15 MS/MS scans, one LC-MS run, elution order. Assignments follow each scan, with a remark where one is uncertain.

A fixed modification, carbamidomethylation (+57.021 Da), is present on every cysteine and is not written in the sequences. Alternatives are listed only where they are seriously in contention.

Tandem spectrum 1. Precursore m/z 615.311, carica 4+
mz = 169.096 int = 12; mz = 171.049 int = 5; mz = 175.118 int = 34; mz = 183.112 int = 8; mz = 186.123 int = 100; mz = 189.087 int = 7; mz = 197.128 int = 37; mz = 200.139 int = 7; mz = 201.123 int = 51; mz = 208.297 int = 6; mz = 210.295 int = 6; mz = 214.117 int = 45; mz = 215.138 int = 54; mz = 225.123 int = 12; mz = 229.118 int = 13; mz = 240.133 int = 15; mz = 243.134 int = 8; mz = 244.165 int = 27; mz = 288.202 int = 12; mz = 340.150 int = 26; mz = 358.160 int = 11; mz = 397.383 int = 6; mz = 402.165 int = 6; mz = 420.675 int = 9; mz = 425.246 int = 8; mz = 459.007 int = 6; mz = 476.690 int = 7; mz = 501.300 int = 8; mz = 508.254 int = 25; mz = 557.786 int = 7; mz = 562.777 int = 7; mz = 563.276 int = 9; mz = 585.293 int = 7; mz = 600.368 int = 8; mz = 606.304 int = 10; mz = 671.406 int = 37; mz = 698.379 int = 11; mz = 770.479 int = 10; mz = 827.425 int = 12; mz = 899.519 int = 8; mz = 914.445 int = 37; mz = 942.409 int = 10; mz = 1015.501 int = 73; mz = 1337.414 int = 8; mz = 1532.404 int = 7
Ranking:
#1 EIDLEAGKDNQDQTEVAVEKPK isolated at M+2 - strong, 90%
Order not fixed by the main ion series: E1-I2, L4-T14, E19-K20, P21-K22
Fragment ions:
* 215.138 = a2
* 225.123 = b2-H2O
* 243.134 = b2
* 244.165 = y2
* 340.150 = b3-H2O
* 358.160 = b3
* 501.300 = y4
* 600.368 = y5
* 671.406 = y6
* 770.479 = y7
* 899.519 = y8

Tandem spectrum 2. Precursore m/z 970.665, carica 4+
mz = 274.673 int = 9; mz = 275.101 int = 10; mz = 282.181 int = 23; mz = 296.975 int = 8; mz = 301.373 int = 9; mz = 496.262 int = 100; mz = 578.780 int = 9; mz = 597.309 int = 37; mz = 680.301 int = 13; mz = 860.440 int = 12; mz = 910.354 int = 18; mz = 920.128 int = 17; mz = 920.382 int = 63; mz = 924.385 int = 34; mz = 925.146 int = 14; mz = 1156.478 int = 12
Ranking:
#1 LAPLAGAEEADKDFDDDDDTSDTNSNTDNTQTPHSR isolated at M+1 - weak, 55%
Fragment ions:
* 282.181 = b3
* 496.262 = y4
* 578.780 = y10++
* 597.309 = y5
* 924.385 = y34++++

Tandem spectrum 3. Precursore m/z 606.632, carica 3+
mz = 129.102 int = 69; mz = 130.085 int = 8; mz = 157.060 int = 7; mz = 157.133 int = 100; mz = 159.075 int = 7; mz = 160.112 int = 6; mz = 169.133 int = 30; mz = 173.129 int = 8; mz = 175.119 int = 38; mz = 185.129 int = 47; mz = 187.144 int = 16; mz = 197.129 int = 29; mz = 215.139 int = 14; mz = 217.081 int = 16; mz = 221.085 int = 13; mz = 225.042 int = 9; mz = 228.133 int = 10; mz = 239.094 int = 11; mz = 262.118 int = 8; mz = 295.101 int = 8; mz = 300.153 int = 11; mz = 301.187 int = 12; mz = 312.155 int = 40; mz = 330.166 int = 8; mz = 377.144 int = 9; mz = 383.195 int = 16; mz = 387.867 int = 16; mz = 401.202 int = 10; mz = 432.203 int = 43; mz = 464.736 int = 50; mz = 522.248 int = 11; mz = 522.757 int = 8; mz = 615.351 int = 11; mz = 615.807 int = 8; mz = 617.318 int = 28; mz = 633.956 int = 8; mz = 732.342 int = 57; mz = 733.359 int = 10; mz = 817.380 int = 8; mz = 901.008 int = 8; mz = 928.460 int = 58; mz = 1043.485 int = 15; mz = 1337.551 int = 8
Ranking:
#1 ALDTLNFDPVN[+0.9840]GKPCR - very strong, 99%
Order not fixed by the main ion series: A1-L2, L5-F7, P9-V10, G12-K13, P14-C15
Fragment ions:
* 157.133 = a2
* 169.133 = internal PV-CO
* 175.119 = y1
* 185.129 = b2
* 187.144 = internal TL-CO
* 197.129 = internal PV
* 215.139 = internal TL
* 217.081 = internal DT
* 228.133 = internal LN
* 262.118 = internal NF
* 300.153 = b3
* 312.155 = internal DPV
* 330.166 = internal LDT
* 377.144 = internal NFD
* 383.195 = b4-H2O
* 401.202 = b4
* 432.203 = y3
* 464.736 = y8++
* 522.248 = y9++
* 617.318 = y5
* 732.342 = y6
* 733.359 = b14-H2O++
* 817.380 = y14++
* 928.460 = y8
* 1043.485 = y9

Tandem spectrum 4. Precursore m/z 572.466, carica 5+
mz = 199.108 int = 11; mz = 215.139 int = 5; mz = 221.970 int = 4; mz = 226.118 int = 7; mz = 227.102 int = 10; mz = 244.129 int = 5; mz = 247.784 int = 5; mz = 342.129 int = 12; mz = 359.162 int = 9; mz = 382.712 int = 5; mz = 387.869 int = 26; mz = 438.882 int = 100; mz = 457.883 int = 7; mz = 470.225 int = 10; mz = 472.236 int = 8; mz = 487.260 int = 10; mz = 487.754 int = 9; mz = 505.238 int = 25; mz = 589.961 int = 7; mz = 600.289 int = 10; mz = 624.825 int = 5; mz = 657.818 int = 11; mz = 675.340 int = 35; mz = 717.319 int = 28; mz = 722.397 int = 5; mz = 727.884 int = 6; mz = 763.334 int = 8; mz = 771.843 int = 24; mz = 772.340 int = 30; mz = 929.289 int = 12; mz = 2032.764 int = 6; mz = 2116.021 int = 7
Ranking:
#1 KPEDWDDNAKIDDPEDKKPDGWDK isolated at M+2 - weak, 60%
Fragment ions:
* 227.102 = b4-NH3++
* 244.129 = y2-H2O
* 342.129 = internal PED
* 359.162 = y6++
* 438.882 = y11+++
* 470.225 = b4
* 472.236 = internal KIDD
* 487.260 = y8++
* 505.238 = y4
* 600.289 = y10-H2O++
* 657.818 = y11++
* 717.319 = y6
* 763.334 = b13-NH3++
* 771.843 = b13++
* 772.340 = b13++ 13C

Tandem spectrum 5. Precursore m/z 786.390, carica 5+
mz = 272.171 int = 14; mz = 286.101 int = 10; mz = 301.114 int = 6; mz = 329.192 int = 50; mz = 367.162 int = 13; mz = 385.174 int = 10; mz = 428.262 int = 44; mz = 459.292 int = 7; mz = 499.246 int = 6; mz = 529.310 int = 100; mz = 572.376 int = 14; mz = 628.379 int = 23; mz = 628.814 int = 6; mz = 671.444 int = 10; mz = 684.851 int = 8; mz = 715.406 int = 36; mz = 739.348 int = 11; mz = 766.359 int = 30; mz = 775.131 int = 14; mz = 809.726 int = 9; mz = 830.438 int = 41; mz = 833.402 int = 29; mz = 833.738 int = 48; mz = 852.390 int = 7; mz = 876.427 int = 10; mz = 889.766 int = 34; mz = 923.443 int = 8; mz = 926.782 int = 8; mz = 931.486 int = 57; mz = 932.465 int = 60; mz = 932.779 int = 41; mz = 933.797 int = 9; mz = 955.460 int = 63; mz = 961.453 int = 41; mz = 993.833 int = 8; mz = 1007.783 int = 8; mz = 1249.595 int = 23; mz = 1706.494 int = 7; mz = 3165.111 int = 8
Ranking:
#1 AADQLKEFRENNDPTTLTTSHGAPAESITDSVTVGPR isolated at M+2 - strong, 90%
Order not fixed by the main ion series: A1-L5, K6-D13, P14-G22, P24-S27, P36-R37
Fragment ions:
* 272.171 = y2
* 329.192 = y3
* 385.174 = internal PAES
* 428.262 = y4
* 499.246 = b5
* 529.310 = y5
* 628.379 = y6
* 715.406 = y7
* 766.359 = b13++
* 809.726 = b22+++
* 830.438 = y8
* 833.402 = b23+++
* 833.738 = b23+++ 13C
* 931.486 = y9
* 932.465 = y19-H2O++
* 961.453 = b27+++
* 1249.595 = b23++

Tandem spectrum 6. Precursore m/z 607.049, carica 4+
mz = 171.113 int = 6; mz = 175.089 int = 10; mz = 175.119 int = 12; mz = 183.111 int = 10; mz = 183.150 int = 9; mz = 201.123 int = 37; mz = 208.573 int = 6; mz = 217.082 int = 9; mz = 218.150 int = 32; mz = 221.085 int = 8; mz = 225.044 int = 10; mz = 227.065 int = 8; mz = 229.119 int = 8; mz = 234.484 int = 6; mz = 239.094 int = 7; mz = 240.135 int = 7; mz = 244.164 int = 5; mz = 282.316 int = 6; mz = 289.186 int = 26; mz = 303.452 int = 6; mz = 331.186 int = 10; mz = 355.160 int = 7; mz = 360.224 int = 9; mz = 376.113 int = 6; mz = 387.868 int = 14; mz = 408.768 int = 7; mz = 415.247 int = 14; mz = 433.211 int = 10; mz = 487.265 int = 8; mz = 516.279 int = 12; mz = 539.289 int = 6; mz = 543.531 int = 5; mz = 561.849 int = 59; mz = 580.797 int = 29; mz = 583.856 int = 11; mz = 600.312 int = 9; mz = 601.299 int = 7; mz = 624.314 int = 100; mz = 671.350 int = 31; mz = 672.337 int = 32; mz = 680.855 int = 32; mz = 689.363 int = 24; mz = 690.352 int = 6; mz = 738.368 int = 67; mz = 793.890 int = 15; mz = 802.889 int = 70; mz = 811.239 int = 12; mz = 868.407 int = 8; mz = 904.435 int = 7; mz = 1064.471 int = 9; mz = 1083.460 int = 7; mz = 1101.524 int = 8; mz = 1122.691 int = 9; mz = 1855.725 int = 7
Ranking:
#1 QKDVFAMEDLSESDAREIAAAK isolated at M+1 - very strong, 99%
Order not fixed by the main ion series: Q1-A6, S13-D14, A15-I18, A21-K22
Fragment ions:
* 201.123 = y2-NH3
* 217.082 = internal SE
* 218.150 = y2
* 229.119 = internal DL
* 240.135 = b2-NH3
* 289.186 = y3
* 355.160 = b3-NH3
* 360.224 = y4
* 415.247 = y8++
* 433.211 = internal DVFA
* 516.279 = y10++
* 580.797 = y11++
* 600.312 = b5-H2O
* 601.299 = b5-NH3
* 624.314 = y12++
* 671.350 = b6-H2O
* 672.337 = b6-NH3
* 680.855 = y13++
* 689.363 = b6
* 738.368 = y14++
* 793.890 = y15-H2O++
* 802.889 = y15++
* 868.407 = y16++
* 1064.471 = b9

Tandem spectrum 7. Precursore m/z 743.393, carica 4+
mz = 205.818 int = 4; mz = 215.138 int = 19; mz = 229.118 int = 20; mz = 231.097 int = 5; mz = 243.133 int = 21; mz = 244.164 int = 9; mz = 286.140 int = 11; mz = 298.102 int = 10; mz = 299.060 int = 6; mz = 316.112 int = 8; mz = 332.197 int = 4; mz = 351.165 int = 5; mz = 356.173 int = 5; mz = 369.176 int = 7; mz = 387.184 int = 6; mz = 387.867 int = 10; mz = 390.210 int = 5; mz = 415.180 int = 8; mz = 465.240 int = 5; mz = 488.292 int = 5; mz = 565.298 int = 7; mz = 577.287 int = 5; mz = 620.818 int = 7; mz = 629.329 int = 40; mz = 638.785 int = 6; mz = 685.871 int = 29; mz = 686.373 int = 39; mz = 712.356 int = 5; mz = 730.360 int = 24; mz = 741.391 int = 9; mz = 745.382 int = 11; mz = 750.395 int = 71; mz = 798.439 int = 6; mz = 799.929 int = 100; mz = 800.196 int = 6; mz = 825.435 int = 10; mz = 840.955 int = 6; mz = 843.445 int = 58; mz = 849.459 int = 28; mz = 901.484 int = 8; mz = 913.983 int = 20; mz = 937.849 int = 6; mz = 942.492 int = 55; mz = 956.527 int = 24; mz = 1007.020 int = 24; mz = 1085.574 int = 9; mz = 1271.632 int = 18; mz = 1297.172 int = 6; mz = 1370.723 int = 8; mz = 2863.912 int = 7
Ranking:
#1 IKEETEIIEGEVVEIQIDRPATGSGQK isolated at M+2 - very strong, 98%
Order not fixed by the main ion series: I1-E6, I17-D18, P20-A21, T22-K27
Fragment ions:
* 215.138 = internal EI-CO
* 229.118 = internal EV
* 231.097 = internal ET
* 243.133 = internal EI
* 286.140 = internal GEV
* 298.102 = internal EGE-H2O
* 316.112 = internal EGE
* 369.176 = internal KEE-H2O
* 387.184 = internal KEE
* 415.180 = internal EGEV
* 565.298 = y11++
* 577.287 = y6
* 620.818 = y12-NH3++
* 629.329 = y12++
* 685.871 = y13++
* 686.373 = y13++ 13C
* 712.356 = b6-H2O
* 730.360 = b6
* 741.391 = y14-H2O++
* 745.382 = y8
* 750.395 = y14++
* 799.929 = y15++
* 825.435 = b7-H2O
* 840.955 = y16-NH3++
* 843.445 = b7
* 849.459 = y16++
* 901.484 = y9
* 913.983 = y17++
* 942.492 = y18++
* 956.527 = b8
* 1007.020 = y19++
* 1085.574 = b9
* 1271.632 = b11

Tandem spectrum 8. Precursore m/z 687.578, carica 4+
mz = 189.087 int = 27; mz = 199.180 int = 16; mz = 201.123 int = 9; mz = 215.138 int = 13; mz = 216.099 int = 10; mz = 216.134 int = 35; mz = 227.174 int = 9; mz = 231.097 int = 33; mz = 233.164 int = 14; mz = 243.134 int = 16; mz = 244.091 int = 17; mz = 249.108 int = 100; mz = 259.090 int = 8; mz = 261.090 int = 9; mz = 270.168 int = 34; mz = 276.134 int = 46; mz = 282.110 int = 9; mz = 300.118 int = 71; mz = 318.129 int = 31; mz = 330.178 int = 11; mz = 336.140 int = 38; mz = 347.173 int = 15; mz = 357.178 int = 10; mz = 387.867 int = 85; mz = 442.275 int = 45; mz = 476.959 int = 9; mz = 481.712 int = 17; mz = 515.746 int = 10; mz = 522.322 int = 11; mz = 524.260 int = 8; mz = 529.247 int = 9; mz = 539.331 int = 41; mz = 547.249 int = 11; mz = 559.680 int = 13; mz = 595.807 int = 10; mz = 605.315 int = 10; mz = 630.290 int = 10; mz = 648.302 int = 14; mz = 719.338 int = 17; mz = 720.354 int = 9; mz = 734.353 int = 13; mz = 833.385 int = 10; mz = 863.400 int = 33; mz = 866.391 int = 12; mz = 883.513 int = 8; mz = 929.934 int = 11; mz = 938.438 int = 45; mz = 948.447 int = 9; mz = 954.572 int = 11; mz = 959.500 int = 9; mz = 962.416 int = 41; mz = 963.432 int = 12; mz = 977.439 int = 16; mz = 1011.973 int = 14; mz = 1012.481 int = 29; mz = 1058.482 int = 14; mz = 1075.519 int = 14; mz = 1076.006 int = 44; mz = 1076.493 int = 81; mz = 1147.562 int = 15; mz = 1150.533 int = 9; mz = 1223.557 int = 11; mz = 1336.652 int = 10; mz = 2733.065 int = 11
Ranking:
#1 SKMEATANELVEERDTAFQFLSTE isolated at M+1 - very strong, 99%
Order not fixed by the main ion series: S1-K2, E4-A5, V11-A17, F20-L21, T23-E24
Fragment ions:
* 216.134 = b2
* 231.097 = y2-H2O
* 249.108 = y2
* 318.129 = y3-H2O
* 336.140 = y3
* 347.173 = b3
* 357.178 = internal NEL
* 481.712 = b9++
* 529.247 = b5-H2O
* 547.249 = b5
* 630.290 = b6-H2O
* 648.302 = b6
* 719.338 = b7
* 833.385 = b8
* 929.934 = b17-NH3++
* 938.438 = b17++
* 948.447 = y16-H2O++
* 962.416 = b9
* 1011.973 = b18++
* 1012.481 = b18++ 13C
* 1058.482 = b10-NH3
* 1075.519 = b10
* 1076.006 = b19++

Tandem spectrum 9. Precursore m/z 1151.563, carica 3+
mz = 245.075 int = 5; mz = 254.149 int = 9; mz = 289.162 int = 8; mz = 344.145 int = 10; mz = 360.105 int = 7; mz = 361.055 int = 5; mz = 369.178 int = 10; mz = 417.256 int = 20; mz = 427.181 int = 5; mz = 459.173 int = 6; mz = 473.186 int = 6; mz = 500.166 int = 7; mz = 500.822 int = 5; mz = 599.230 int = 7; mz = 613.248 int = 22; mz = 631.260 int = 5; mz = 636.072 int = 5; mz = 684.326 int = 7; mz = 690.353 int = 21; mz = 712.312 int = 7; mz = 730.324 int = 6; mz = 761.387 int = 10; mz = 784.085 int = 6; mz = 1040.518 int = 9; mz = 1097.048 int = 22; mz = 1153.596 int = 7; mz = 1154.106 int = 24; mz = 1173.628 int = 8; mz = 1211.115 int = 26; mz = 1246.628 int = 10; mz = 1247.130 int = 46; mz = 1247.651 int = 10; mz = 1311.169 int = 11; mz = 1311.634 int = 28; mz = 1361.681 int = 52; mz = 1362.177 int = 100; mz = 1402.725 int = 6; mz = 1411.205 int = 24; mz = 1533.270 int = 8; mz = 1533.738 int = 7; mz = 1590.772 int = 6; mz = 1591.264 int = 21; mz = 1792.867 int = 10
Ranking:
#1 GTIDDEVTEADIISTVEFNQTGELLATGDKGGR isolated at M+1 - very strong, 99%
Order not fixed by the main ion series: G1-I3, D5-E6, S14-V16, E17-N19, Q20-T21, G22-L25, T27-D29, G31-R33
Fragment ions:
* 245.075 = internal DE
* 254.149 = b3-H2O
* 289.162 = y3
* 344.145 = internal IDD
* 360.105 = internal DDE
* 369.178 = b4-H2O
* 417.256 = y4
* 459.173 = internal DDEV
* 473.186 = internal IDDE
* 613.248 = b6-H2O
* 631.260 = b6
* 690.353 = y7
* 712.312 = b7-H2O
* 730.324 = b7
* 761.387 = y8
* 1040.518 = y20++
* 1097.048 = y21++
* 1153.596 = y22++
* 1154.106 = y22++ 13C
* 1173.628 = y12
* 1211.115 = y23++
* 1246.628 = y24++
* 1247.130 = y24++ 13C
* 1311.169 = y25++
* 1361.681 = y26++
* 1362.177 = y26++ 13C
* 1402.725 = y14
* 1411.205 = y27++
* 1533.270 = y29++
* 1590.772 = y30++
* 1591.264 = y30++ 13C
* 1792.867 = y17

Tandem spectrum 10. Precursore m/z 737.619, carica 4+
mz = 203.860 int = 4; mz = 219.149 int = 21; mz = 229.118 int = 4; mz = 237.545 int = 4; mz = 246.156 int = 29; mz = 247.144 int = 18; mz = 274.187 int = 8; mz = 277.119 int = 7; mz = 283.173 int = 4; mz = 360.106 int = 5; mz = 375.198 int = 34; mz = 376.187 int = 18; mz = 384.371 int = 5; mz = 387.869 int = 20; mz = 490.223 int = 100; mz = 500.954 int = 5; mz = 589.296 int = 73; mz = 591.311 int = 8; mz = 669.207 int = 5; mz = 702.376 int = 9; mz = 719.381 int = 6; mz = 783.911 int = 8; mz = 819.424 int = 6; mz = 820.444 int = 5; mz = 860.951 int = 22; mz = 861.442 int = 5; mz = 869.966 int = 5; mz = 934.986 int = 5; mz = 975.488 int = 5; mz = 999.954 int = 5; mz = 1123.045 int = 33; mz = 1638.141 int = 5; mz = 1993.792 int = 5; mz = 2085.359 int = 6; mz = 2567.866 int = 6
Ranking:
#1 FVEIGKDADVLIHEATFEDDLVDEAR isolated at M+1 - strong, 90%
Order not fixed by the main ion series: F1-V2, I4-D9, V10-H13, F17-D20, A25-R26
Fragment ions:
* 219.149 = a2
* 229.118 = internal VE
* 246.156 = y2
* 247.144 = b2
* 277.119 = internal FE
* 360.106 = internal EDD
* 375.198 = y3
* 376.187 = b3
* 490.223 = y4
* 589.296 = y5
* 702.376 = y6
* 719.381 = b13++
* 783.911 = b14++
* 819.424 = b15++
* 860.951 = b16-H2O++
* 861.442 = b16-NH3++
* 869.966 = b16++
* 934.986 = b17-NH3++
* 975.488 = b9
* 1123.045 = b20++

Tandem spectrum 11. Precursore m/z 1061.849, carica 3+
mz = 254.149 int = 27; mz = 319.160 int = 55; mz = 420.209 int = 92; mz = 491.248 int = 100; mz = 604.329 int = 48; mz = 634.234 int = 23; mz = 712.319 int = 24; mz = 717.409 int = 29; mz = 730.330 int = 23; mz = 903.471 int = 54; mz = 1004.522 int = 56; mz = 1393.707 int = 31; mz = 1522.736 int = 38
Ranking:
#1 GTIDDEVTEADIISTVEFNQTGELLATGDK isolated at M+2 - strong, 90%
Order not fixed by the main ion series: G1-V7, T8-V16, F18-Q20, G22-E23, G28-K30
Fragment ions:
* 254.149 = b3-H2O
* 319.160 = y3
* 420.209 = y4
* 491.248 = y5
* 604.329 = y6
* 712.319 = b7-H2O
* 717.409 = y7
* 730.330 = b7
* 903.471 = y9
* 1004.522 = y10
* 1393.707 = y13
* 1522.736 = y14

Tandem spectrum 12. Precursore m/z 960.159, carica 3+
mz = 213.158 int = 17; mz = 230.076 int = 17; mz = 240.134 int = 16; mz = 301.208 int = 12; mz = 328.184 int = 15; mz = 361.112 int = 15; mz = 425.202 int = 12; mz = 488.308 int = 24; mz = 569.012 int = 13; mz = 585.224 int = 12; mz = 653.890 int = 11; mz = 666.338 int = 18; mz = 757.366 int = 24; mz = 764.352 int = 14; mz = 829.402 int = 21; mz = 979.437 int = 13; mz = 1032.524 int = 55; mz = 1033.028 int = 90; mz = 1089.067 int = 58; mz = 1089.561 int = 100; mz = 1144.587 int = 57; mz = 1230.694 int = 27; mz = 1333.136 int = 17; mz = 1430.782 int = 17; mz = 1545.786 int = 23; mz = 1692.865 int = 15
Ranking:
#1 VLDNMQIGNSLFDAEGSEIVEKLVEK isolated at M+1 - strong, 90%
Order not fixed by the main ion series: V1-L2, N4-Q6, G8-L11, A14-E15, G16-K22, L23-K26
Fragment ions:
* 213.158 = b2
* 230.076 = internal DN
* 328.184 = b3
* 425.202 = b4-NH3
* 488.308 = y4
* 1032.524 = y19++
* 1033.028 = y19++ 13C
* 1089.067 = y20++
* 1089.561 = y20++ 13C
* 1144.587 = y21-NH3++
* 1230.694 = y11
* 1333.136 = y24++
* 1430.782 = y13
* 1545.786 = y14
* 1692.865 = y15

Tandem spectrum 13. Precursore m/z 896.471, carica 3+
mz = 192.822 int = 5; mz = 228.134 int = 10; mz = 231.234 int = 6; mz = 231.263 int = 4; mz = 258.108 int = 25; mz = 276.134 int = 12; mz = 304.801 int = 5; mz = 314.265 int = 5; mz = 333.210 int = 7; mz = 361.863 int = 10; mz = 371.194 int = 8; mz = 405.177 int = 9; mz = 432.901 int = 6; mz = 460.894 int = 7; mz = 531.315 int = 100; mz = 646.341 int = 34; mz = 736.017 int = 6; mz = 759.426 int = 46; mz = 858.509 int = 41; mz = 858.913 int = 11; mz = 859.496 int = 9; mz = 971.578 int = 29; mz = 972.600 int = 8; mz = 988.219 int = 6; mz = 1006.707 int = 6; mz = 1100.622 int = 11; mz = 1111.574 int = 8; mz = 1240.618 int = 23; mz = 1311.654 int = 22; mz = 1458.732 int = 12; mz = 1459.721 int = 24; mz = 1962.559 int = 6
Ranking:
#1 LNEDEIRQIEAFQELVLDPTSVK isolated at M+1 - very strong, 99%
Order not fixed by the main ion series: L1-N2, E3-I9, L15-V16, P19-T20, S21-K23
Fragment ions:
* 228.134 = b2
* 258.108 = internal QE
* 276.134 = internal FQ
* 333.210 = y3
* 371.194 = internal QIE
* 405.177 = internal FQE
* 531.315 = y5
* 646.341 = y6
* 759.426 = y7
* 971.578 = y9
* 1100.622 = y10
* 1111.574 = b9
* 1240.618 = b10
* 1311.654 = b11
* 1458.732 = b12

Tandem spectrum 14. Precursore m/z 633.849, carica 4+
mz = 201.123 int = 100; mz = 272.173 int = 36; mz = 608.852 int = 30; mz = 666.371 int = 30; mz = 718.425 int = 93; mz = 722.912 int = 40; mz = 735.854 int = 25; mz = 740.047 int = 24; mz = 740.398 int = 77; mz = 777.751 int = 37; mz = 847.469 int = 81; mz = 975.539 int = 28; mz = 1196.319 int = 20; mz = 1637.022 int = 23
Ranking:
#1 SLLSESDKNILDVAAKEFSIVPR isolated at M+1 - strong, 90%
Order not fixed by the main ion series: S1-L2, L3-I10, V13-K16, F18-V21, P22-R23
Fragment ions:
* 201.123 = b2
* 272.173 = y2
* 608.852 = y11++
* 666.371 = y12++
* 718.425 = y6
* 722.912 = y13++
* 777.751 = y21+++
* 847.469 = y7

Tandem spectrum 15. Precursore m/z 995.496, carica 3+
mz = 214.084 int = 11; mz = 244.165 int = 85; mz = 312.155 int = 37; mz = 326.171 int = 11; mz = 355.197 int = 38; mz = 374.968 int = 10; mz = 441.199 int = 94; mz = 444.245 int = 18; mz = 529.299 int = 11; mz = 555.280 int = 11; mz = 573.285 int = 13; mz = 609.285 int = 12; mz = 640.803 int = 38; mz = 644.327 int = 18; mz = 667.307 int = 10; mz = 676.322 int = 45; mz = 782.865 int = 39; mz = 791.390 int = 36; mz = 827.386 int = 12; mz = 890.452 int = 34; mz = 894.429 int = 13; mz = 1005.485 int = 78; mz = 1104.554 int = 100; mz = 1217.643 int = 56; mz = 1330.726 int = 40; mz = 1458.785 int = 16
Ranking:
#1 DPVEPAPTSTIDGASSGALLVDVFAEAEPK isolated at M+1 - very strong, 99%
Order not fixed by the main ion series: D1-V3, P5-A6, P7-S9, T10-S16, G17-A18, A27-E28, P29-K30
Fragment ions:
* 244.165 = y2
* 312.155 = b3
* 326.171 = internal PVE
* 355.197 = y3-H2O
* 441.199 = b4
* 444.245 = y4
* 555.280 = y5-H2O
* 573.285 = y5
* 609.285 = b6
* 644.327 = y6
* 791.390 = y7
* 890.452 = y8
* 894.429 = b9
* 1005.485 = y9
* 1104.554 = y10
* 1217.643 = y11
* 1330.726 = y12
* 1458.785 = y14

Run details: The origin of the sample is Trichoplax sp. H2. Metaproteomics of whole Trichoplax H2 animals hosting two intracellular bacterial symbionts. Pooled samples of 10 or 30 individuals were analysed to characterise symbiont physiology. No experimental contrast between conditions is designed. FASP digestion of pooled Trichoplax (10 or 30 animals), 0.8-3 ug peptide, nanoLC 75 cm C18 column with 460 min gradient, Q Exactive Plus. Experimental condition: material: whole animals. Digested with trypsin. Fragmentation type: HCD.